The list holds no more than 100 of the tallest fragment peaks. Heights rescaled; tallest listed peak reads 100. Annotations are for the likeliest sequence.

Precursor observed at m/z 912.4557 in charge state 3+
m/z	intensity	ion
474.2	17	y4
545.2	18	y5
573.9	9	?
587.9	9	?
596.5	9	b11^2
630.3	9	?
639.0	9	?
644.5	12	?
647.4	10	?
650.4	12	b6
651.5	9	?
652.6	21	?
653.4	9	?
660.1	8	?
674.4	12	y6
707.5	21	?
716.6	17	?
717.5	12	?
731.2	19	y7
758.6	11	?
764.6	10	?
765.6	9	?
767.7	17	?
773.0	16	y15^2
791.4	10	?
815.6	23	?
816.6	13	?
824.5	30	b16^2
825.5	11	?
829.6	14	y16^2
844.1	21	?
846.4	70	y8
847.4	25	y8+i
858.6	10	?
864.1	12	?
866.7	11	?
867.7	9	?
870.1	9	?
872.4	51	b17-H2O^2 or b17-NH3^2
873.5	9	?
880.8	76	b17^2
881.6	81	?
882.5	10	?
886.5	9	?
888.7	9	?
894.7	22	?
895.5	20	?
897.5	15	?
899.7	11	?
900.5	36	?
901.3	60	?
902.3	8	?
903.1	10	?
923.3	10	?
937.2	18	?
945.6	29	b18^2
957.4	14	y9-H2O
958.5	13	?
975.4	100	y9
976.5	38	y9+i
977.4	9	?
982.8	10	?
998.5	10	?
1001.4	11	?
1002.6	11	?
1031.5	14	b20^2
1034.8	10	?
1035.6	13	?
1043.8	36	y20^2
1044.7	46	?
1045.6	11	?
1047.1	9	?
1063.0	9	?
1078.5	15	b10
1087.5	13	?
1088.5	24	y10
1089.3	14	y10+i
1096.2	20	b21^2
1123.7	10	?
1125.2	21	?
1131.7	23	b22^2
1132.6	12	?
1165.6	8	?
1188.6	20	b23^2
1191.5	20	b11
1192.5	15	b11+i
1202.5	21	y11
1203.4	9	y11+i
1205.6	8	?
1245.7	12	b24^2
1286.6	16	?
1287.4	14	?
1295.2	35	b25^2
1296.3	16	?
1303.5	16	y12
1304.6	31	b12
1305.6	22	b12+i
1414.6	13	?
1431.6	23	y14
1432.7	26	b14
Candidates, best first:
1) GHLDNISNNLLIGATNIEN(+0.98)GEANNVK, confident
PTMs: deamidation on N19
Chemical formula: C114H187N35O43
Calculated mass: 2734.3522 Da
Error: -2.5 ppm
Share of listed intensity explained: 50%
Cleavages seen: 16 of 25
Neutral mass: 2734.345 Da

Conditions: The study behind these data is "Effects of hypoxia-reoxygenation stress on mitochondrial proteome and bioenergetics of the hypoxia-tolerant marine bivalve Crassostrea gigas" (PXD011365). Taxonomy: Magallana gigas. Recorded for this sample: material: gill mitochondria; extract: phosphoprotein-enriched mitochondrial proteins. Proteins were proteolysed with trypsin. Fragmentation: CID. The fragment scans are low resolution (about ±0.5 m/z).